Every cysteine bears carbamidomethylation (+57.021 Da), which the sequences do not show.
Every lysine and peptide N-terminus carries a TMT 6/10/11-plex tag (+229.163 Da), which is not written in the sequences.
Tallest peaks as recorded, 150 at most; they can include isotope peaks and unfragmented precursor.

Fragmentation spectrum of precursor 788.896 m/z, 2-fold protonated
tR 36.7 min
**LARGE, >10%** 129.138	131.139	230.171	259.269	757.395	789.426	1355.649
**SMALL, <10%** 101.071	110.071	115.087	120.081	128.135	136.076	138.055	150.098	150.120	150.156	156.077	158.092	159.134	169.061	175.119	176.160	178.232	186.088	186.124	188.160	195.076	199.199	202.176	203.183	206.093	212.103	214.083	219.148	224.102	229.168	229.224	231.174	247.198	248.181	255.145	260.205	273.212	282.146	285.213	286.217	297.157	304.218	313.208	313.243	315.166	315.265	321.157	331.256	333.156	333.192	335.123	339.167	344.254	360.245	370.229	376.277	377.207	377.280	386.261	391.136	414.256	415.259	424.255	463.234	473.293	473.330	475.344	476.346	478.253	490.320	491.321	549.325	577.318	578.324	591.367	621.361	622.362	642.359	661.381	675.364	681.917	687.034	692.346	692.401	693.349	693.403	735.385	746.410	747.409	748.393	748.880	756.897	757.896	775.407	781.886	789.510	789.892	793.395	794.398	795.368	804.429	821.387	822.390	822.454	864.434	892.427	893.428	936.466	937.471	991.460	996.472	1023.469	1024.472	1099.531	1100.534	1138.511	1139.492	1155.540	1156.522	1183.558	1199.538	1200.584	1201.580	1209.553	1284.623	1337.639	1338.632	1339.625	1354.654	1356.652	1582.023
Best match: M[Oxidation]TYDEAMNK
Reliability: good
Formula: C61[13C]8H111N13[15N]2O22S2
Explained intensity: 42%
Bond coverage: 7 of 8
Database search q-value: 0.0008
Protein: Aspartate--tRNA(Asp/Asn) ligase (aspS, O32038)
Protein positions: 277-285
Species: Bacillus subtilis
Neutral mass: 1575.777 Da
Explained peaks:
  128.135 reporter
  129.138 reporter
  131.139 reporter
  136.076 immonium Y
  230.171 intact tag
  231.174 intact tag isotope
  376.277 y1
  377.207 b1
  377.280 y1 isotope
  414.256 b2-CH4SO
  415.259 b2-CH4SO isotope
  473.293 y2-NH3
  478.253 b2
  490.320 y2
  491.321 y2 isotope
  577.318 b3-CH4SO
  578.324 b3-CH4SO isotope
  621.361 y3
  622.362 y3 isotope
  692.346 b4-CH4SO
  692.401 y4
  693.349 b4-CH4SO isotope
  693.403 y4 isotope
  756.897 p-CH4SO 2+
  821.387 b5-CH4SO
  822.390 b5-CH4SO isotope
  892.427 b6-CH4SO
  893.428 b6-CH4SO isotope
  936.466 y6
  937.471 y6 isotope
  1023.469 b7-CH4SO
  1024.472 b7-CH4SO isotope
  1099.531 y7
  1100.534 y7 isotope
  1183.558 y8-NH3
  1200.584 y8

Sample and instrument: Species sampled: Bacillus subtilis PY79. Experimental condition: strain: PY79; material: mature spores; extract: high pH reversed-phase peptide fraction; fraction: 2. The protease used was trypsin. Source instrument: Orbitrap Fusion.